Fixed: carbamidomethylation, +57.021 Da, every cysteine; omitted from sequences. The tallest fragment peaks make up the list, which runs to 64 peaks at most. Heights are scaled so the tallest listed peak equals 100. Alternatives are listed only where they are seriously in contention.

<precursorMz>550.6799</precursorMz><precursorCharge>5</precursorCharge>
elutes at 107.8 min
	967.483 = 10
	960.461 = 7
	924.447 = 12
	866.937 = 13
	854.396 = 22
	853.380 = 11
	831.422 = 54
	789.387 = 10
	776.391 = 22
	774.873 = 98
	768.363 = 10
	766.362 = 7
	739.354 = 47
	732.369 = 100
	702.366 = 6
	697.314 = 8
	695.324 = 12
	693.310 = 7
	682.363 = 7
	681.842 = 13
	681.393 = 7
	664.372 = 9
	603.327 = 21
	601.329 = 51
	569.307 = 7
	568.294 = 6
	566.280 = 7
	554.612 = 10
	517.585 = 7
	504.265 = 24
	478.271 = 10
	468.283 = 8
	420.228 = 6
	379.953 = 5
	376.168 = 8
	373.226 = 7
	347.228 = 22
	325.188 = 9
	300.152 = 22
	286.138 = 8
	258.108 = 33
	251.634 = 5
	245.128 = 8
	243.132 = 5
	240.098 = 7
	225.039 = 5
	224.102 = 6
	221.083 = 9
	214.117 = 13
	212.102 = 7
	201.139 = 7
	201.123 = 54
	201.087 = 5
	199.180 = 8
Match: DIKPFMVADALADFSRDEHLMSLK
Certainty: 0.90
Modifications: none
Formula: C122H193N31O37S2
Calculated mass: 2748.3615 Da
Error: +0.6 ppm
Explained intensity: 67%
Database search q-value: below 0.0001
Protein: Enterobactin synthase component B (entB, P0ADI5)
Position in protein: 168-191
Protein's organism: Escherichia coli
Observed mass: 2748.363 Da
Fragment matches:
	967.483 = 10 ?
	960.461 = 7 ?
	924.447 = 12 y16^2
	866.937 = 13 y15^2
	854.396 = 22 ?
	853.380 = 11 ?
	831.422 = 54 y14^2
	789.387 = 10 ?
	776.391 = 22 ?
	774.873 = 98 y13^2
	768.363 = 10 ?
	766.362 = 7 y13-NH3^2
	739.354 = 47 y12^2
	732.369 = 100 b6
	702.366 = 6 ?
	697.314 = 8 ?
	695.324 = 12 ?
	693.310 = 7 ?
	682.363 = 7 ?
	681.842 = 13 y11^2
	681.393 = 7 ?
	664.372 = 9 ?
	603.327 = 21 ?
	601.329 = 51 b5
	569.307 = 7 ?
	568.294 = 6 ?
	566.280 = 7 ?
	554.612 = 10 y14^3
	517.585 = 7 ?
	504.265 = 24 int KPFM
	478.271 = 10 y4
	468.283 = 8 ?
	420.228 = 6 y7-H2O^2
	379.953 = 5 ?
	376.168 = 8 int PFM
	373.226 = 7 ?
	347.228 = 22 y3
	325.188 = 9 ?
	300.152 = 22 int DAL
	286.138 = 8 int VAD
	258.108 = 33 int ADA
	251.634 = 5 ?
	245.128 = 8 int PF
	243.132 = 5 ?
	240.098 = 7 ?
	225.039 = 5 ?
	224.102 = 6 ?
	221.083 = 9 ?
	214.117 = 13 ?
	212.102 = 7 ?
	201.139 = 7 ?
	201.123 = 54 a2
	201.087 = 5 ?
	199.180 = 8 ?

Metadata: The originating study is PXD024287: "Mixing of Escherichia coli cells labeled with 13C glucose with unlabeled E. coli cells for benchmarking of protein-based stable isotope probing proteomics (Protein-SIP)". Species: Escherichia coli. Conditions of this sample: strain: K-12; material: cell pellet; medium: M9 minimal medium with glucose. The peptides result from digestion with trypsin. The mass spectrometer used was Q Exactive Plus, with HCD as the fragmentation method.